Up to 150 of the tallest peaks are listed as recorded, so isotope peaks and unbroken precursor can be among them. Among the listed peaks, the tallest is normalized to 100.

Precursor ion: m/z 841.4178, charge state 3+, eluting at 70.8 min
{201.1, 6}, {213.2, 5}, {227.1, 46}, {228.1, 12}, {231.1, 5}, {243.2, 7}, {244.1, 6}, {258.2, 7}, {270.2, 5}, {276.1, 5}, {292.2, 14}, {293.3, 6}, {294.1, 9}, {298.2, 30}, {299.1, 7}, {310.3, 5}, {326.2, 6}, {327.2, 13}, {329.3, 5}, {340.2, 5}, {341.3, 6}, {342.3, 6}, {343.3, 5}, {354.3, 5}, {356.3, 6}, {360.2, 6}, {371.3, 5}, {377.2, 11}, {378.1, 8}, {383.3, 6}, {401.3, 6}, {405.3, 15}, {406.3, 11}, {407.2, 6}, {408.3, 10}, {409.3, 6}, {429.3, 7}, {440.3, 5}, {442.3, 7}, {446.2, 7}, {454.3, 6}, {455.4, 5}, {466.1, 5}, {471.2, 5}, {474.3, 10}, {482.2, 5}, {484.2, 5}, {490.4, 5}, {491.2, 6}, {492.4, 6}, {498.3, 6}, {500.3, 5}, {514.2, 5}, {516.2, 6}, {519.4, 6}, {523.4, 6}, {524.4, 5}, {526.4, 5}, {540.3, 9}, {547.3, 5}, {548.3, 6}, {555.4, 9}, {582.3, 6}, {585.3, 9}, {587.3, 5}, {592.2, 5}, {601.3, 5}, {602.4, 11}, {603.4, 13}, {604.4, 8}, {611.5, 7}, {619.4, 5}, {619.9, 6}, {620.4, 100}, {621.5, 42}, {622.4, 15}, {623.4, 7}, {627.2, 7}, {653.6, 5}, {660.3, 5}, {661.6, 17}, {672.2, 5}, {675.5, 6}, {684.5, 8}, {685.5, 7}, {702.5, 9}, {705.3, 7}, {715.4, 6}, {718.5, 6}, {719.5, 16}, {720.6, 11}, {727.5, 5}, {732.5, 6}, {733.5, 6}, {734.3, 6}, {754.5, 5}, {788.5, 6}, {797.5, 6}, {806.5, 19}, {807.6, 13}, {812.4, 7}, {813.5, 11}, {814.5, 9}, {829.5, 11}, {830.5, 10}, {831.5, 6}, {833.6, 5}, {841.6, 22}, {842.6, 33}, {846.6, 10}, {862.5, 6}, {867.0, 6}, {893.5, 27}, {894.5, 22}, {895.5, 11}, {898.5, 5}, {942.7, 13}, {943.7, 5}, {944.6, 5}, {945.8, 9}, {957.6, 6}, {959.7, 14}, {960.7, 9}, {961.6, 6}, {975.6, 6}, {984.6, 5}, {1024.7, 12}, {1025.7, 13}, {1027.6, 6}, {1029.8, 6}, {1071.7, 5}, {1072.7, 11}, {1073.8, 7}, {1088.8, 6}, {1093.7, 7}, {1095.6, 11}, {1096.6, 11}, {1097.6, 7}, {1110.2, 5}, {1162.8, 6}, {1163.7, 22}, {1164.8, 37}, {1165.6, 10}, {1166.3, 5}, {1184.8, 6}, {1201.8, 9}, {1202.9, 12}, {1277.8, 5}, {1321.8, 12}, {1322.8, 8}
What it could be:
- ILINTFQELEPEAMSSVPDNFK - very strong, 99%
PTMs: none
Chemical formula: C113H176N26O37S
Calculated monoisotopic mass: 2521.2410 Da
Precursor error: -3.8 ppm
Matched intensity: 31%
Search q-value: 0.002
Neutral mass: 2521.232 Da
Residues whose order the peaks leave open: I3-N4, F6-E8, P11-E12, N20-K22
Fragment assignments:
ion	m/z
y5	620.4
b2	227.1
y5 iso1	621.5
y8	893.5
y7	806.5
y12(2+)	661.6
y6	719.5
b8	959.7
y12	1321.8
y9	1024.7
b7-NH3	813.5
y10	1095.6
y5-H2O	602.4
b9	1072.7
y3	408.3
b10	1201.8
b6 or y6-NH3	702.5
b8 iso1	960.7
b5	555.4
y12 iso1	1322.8
b6-H2O	684.5
b9 iso1	1073.8
y7-H2O	788.5
y4	523.4
b4	454.3
y17(2+)	984.6

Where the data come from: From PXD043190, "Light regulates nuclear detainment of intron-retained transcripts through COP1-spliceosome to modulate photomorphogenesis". The sample was sourced from Arabidopsis thaliana. Experimental condition: genotype: DCS4 overexpression (Flag tag); treatment: immunoprecipitation bait DCS4 (Flag tag). Digestion: trypsin. Precursors were fragmented using HCD; instrument: Orbitrap Fusion. Fragment masses are of low resolution, good to about 0.5 m/z.